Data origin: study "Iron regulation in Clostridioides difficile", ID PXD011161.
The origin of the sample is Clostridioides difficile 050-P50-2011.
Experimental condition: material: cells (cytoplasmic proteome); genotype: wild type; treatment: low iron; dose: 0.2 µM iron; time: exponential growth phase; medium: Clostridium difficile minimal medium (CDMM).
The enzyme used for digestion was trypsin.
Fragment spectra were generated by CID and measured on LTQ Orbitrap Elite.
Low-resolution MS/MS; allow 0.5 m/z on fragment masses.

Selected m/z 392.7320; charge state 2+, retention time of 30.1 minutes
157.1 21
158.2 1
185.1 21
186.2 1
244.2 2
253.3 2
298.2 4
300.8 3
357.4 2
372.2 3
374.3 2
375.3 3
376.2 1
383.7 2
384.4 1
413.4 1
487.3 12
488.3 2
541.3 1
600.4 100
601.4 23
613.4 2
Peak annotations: y(2) +PK (244.2), y(4) +GA (372.2), y(5) +D (487.3), y(6) +I (600.4), y(6)++ (300.8), y(7)++ +I (357.4), b(2) +AI (185.1), a(2) (157.1), y(5) iso1 (488.3), y(6) iso1 (601.4)
Putative IDs:
1) AIIDGAPK - 0.99
PTMs: none
Mass error: +0.5 ppm
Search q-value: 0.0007
Organism: Clostridioides difficile
Precursor neutral mass: 783.449 Da
Residues whose order the peaks leave open: G5-A6, P7-K8